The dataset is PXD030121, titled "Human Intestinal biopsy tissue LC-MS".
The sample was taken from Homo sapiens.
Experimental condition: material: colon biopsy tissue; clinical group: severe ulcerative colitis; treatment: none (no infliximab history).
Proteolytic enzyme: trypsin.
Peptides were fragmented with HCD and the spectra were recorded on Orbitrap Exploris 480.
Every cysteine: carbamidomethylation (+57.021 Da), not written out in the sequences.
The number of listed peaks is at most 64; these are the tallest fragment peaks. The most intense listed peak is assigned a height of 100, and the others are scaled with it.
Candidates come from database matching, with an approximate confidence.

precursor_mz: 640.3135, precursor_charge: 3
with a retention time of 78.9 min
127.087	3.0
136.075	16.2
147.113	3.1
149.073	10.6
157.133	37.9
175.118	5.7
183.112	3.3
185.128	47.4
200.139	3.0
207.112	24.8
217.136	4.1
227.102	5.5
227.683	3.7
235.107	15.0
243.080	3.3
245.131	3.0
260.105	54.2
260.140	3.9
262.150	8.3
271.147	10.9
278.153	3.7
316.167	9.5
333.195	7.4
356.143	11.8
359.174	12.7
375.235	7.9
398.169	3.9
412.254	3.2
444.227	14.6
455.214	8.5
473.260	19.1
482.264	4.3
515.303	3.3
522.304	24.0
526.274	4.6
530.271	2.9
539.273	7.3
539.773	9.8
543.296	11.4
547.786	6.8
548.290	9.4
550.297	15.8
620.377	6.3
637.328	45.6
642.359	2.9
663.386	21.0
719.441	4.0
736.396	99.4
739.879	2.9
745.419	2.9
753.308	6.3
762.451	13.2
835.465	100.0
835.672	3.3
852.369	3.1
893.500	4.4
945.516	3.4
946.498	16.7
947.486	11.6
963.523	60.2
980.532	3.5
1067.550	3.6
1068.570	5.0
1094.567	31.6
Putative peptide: SFYPEEVSSMVLTK[+43.0058]MK
Probability correct: 70%
Also possible: SFYPEEVSSMVLTKMK[+43.0058] (confidence 5%)
Localization is not certain.
Measured neutral mass: 1917.919 Da
Peaks accounted for (first sequence): 147.113 = y1, 278.153 = y2, 550.297 = y4, 663.386 = y5, 762.451 = y6, 893.500 = y7, 980.532 = y8, 1067.550 = y9, 235.107 = b2, 398.169 = b3, 753.308 = b6, 852.369 = b7, 260.140 = y2-H2O, 745.419 = y6-NH3, 207.112 = a2, 136.075 = imm(Y)